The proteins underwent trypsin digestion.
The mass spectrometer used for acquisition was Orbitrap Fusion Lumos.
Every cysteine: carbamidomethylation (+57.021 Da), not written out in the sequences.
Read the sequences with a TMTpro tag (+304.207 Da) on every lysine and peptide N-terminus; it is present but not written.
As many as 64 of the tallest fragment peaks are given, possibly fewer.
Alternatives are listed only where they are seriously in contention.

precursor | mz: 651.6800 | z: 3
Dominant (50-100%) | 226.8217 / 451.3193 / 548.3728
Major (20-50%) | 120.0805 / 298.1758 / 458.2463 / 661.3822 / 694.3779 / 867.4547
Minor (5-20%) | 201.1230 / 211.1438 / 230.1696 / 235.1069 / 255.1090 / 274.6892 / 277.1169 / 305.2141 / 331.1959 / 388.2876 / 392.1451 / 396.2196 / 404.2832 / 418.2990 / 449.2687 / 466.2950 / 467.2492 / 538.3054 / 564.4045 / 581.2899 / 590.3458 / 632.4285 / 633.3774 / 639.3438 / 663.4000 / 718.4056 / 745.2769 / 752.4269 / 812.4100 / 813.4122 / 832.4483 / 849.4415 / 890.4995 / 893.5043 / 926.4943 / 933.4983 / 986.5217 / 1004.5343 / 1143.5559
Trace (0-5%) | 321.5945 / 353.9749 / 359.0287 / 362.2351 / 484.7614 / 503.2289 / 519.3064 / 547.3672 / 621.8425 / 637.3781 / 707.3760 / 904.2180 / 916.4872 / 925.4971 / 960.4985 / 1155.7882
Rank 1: GSW(kyn)LDFEFDPK 90%
Mods: oxidation to kynurenine on W3 | Chemical formula: C79[13C]14H135N15[15N]4O26 | Error: +0.3 ppm | Explained intensity: 34% | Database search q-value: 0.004
Assignments: 548.3728 y2, 451.3193 y1, 867.4547 b5, 120.0805 imm(F), 639.3438 b3, 274.6892 y2 2+, 752.4269 b4, 449.2687 b2, 663.4000 y3, 305.2141 intact tag, 1143.5559 b7, 392.1451 int(DFE), 849.4415 b5-H2O, 362.2351 b1